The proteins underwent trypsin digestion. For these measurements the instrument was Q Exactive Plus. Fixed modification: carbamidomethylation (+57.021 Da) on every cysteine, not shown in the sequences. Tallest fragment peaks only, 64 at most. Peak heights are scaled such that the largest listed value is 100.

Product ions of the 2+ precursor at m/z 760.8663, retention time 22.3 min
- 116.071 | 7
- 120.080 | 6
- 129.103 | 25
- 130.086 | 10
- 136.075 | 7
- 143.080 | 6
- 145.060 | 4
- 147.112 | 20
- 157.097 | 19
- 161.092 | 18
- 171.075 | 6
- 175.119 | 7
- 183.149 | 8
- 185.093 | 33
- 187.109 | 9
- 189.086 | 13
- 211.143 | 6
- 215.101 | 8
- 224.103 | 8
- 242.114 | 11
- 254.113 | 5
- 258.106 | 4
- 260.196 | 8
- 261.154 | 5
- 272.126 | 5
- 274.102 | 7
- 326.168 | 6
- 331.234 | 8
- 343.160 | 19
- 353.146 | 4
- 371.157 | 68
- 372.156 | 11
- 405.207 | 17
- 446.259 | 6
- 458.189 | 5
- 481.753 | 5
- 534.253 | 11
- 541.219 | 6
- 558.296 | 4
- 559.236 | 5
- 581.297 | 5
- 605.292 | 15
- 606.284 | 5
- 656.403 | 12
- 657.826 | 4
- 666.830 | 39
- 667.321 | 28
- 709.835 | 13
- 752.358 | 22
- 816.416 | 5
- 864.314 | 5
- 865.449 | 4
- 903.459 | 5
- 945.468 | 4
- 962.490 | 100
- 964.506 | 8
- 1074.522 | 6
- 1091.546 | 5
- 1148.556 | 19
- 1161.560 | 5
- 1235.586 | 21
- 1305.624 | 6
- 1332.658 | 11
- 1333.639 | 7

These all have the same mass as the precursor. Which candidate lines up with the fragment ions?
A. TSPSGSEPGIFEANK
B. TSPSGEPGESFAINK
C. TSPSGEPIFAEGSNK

TSPSGEPIFAEGSNK, choice C. Matches (b and y ions) = 8 for A, 12 for B and 16 for C.

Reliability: firm
Ions assigned: 147.11 is y1 | 261.15 is y2 | 405.21 is y4 | 534.25 is y5 | 605.29 is y6 | 752.36 is y7 | 865.45 is y8 | 962.49 is y9 | 481.75 is y9^2+ | 1091.55 is y10 | 1148.56 is y11 | 1235.59 is y12 | 1332.66 is y13 | 666.83 is y13^2+ | 189.09 is b2 | 559.24 is b6 | 129.10 is y1-H2O | 130.09 is y1-NH3 | 945.47 is y9-NH3 | 1074.52 is y10-NH3 | 657.83 is y13-H2O^2+ | 171.08 is b2-H2O | 541.22 is b6-H2O | 161.09 is a2 | 145.06 is internal-SG | 157.10 is internal-SP-CO | 183.15 is internal-PI-CO | 185.09 is internal-SP | 211.14 is internal-PI | 224.10 is internal-PSG-H2O | 242.11 is internal-PSG | 254.11 is internal-SPS-H2O | 258.11 is internal-AEG | 272.13 is internal-SPS | 274.10 is internal-SGE | 371.16 is internal-PSGE | 558.30 is internal-PIFAE | 581.30 is internal-PSGEPI | 120.08 is immonium F